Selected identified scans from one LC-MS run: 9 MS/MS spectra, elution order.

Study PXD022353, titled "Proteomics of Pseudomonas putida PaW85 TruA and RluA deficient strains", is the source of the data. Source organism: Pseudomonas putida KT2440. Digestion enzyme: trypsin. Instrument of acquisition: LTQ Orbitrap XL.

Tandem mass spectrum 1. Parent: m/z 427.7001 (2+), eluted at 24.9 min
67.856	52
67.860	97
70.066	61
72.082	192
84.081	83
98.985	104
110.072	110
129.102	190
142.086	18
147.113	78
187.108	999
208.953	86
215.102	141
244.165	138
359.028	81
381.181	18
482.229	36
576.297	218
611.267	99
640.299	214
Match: DVSATSM(ox)K 0.99
Molecular formula: C33H59N9O15S; Bonds covered: 4 of 7; From protein: Flagellin (fliC, Q88ES5); Protein's organism: Pseudomonas putida
Interpreted peaks: 72.082 = immonium V; 84.081 = immonium K-NH3; 129.102 = y1-H2O; 147.113 = y1; 187.108 = a2; 215.102 = b2; 381.181 = y3; 482.229 = y4; 576.297 = y6-CH4SO; 640.299 = y6

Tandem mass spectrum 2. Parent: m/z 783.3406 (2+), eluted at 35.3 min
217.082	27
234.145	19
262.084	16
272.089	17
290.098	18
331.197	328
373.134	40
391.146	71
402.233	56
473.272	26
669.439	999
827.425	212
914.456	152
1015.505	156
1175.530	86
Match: SSDTC(cam)TSPEQAAPSK 0.99
Molecular formula: C61H100N18O28S; Bonds covered: 9 of 14; From protein: Glycosyl transferase, group 2 family protein (PP_1792, Q88LY4); Protein's organism: Pseudomonas putida
Interpreted peaks: 217.082 = internal DT; 234.145 = y2; 262.084 = internal TC(cam); 272.089 = b3-H2O; 290.098 = b3; 331.197 = y3; 373.134 = b4-H2O; 391.146 = b4; 402.233 = y4; 473.272 = y5; 827.425 = y8; 914.456 = y9; 1015.505 = y10; 1175.530 = y11

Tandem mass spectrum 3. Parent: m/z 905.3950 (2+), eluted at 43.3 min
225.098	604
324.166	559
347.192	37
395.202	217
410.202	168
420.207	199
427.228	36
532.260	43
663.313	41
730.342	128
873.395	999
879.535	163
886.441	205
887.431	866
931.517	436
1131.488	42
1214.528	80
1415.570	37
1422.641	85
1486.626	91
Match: SHVAHM(ox)TQGDFYGSEK 0.90
Molecular formula: C77H112N22O27S; Bonds covered: 7 of 15; From protein: Isocitrate dehydrogenase [NADP] (idh, Q88FS1); Protein's organism: Pseudomonas putida
Interpreted peaks: 225.098 = b2; 324.166 = b3; 395.202 = b4; 420.207 = y4; 532.260 = b5; 730.342 = y6; 873.395 = precursor-CH4SO++; 1131.488 = y10; 1214.528 = y11-CH4SO; 1415.570 = y12; 1486.626 = y13

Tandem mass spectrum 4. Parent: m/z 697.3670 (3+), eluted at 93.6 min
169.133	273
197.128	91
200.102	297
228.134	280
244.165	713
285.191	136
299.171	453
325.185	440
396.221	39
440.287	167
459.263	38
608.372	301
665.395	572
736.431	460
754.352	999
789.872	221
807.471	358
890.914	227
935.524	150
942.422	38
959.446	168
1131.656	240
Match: LNAVSSGGDSAPVQAAGPAPVPK 0.90
Molecular formula: C90H148N26O31; Bonds covered: 10 of 22; From protein: Ribonucleoside-diphosphate reductase (nrdA, Q88NM8); Protein's organism: Pseudomonas putida
Interpreted peaks: 169.133 = internal PV-CO; 197.128 = internal PV; 200.102 = internal QA; 228.134 = b2; 244.165 = y2; 299.171 = b3; 325.185 = internal PVQ; 396.221 = internal APVQ; 440.287 = y4; 608.372 = y6; 665.395 = y7; 736.431 = y8; 807.471 = y9; 935.524 = y10; 942.422 = b11-NH3; 959.446 = b11; 1131.656 = y12

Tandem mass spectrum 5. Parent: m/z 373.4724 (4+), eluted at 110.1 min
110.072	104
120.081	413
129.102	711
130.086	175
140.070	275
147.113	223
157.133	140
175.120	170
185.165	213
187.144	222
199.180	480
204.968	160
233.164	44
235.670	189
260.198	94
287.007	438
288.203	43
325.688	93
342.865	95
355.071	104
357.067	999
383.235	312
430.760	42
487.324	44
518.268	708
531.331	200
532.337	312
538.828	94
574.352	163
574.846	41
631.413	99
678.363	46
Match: ETLAALREHPLLK 0.99
Molecular formula: C67H115N19O19; Bonds covered: 6 of 12; From protein: Thiamine triphosphatase (ygiF, Q88CJ4); Protein's organism: Pseudomonas putida
Interpreted peaks: 110.072 = immonium H; 129.102 = y1-H2O; 130.086 = y1-NH3; 147.113 = y1; 187.144 = y3++; 235.670 = y4++; 260.198 = y2; 383.235 = y10+++; 538.828 = y9++; 574.352 = y10++

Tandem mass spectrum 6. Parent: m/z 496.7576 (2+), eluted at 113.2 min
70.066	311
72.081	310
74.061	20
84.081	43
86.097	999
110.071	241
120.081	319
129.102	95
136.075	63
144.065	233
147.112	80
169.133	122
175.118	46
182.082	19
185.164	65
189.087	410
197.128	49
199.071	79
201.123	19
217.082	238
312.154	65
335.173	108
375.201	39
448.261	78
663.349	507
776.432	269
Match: DTLSQLGMK 0.99
Molecular formula: C41H73N11O15S; Bonds covered: 5 of 8; From protein: CheV-like chemotaxis protein (PP_2128, Q88L09); Protein's organism: Pseudomonas putida
Interpreted peaks: 74.061 = immonium T; 84.081 = immonium K-NH3; 86.097 = immonium L/I; 129.102 = y1-H2O; 147.112 = y1; 189.087 = a2; 199.071 = b2-H2O; 201.123 = internal LS; 217.082 = b2; 312.154 = b3-H2O; 335.173 = y3; 448.261 = y4; 663.349 = y6; 776.432 = y7

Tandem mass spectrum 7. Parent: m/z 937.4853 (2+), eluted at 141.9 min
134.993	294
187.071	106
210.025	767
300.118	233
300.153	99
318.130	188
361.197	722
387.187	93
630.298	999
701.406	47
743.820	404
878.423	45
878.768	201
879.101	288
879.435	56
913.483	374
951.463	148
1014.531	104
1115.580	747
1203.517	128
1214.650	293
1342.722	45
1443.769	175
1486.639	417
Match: TSEITQVTTPDLHLYR 0.99
Molecular formula: C82H132N22O28; Bonds covered: 8 of 15; From protein: Lipopolysaccharide export system protein LptC (lptC, Q88P97); Protein's organism: Pseudomonas putida
Interpreted peaks: 300.118 = b3-H2O; 300.153 = internal TTP; 318.130 = b3; 701.406 = y5; 913.483 = y7; 1014.531 = y8; 1115.580 = y9; 1214.650 = y10; 1342.722 = y11; 1443.769 = y12

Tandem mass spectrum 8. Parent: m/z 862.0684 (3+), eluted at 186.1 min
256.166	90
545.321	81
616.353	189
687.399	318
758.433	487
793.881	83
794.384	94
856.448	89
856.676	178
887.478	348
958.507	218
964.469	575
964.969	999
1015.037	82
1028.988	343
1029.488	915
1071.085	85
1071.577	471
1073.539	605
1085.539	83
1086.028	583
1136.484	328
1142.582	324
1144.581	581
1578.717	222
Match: GVGQSAGSHDMGAGEVADAEAAAAWLR 0.90
Molecular formula: C107H166N34O39S; Bonds covered: 8 of 26; From protein: Serine aminopeptidase S33 domain-containing protein (PP_1310, Q88NA2); Protein's organism: Pseudomonas putida
Interpreted peaks: 545.321 = y4; 616.353 = y5; 687.399 = y6; 758.433 = y7; 887.478 = y8; 958.507 = y9; 1073.539 = y10; 1144.581 = y11

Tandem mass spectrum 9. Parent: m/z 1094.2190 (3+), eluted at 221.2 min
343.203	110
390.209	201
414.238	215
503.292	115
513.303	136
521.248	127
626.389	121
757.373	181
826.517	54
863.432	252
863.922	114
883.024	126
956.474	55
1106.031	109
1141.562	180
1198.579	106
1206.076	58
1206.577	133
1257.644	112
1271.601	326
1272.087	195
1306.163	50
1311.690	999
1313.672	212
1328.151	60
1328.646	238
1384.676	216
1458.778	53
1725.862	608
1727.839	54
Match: LTQAVLLMEANIEEPLTTDEIAQHVC(cam)VSR 0.90
Molecular formula: C140H234N38O48S2; Bonds covered: 13 of 28; From protein: Transcriptional regulator, AraC family (PP_4482, Q88EI1); Protein's organism: Pseudomonas putida
Interpreted peaks: 343.203 = b3; 414.238 = b4; 513.303 = b5; 521.248 = y4; 626.389 = b6; 757.373 = y6; 863.432 = y15++; 956.474 = y8; 1106.031 = y19++; 1141.562 = y20++; 1198.579 = y10; 1206.076 = y21++; 1206.577 = y21++ M+1; 1271.601 = y22++; 1328.151 = y23++; 1384.676 = y24++; 1725.862 = y15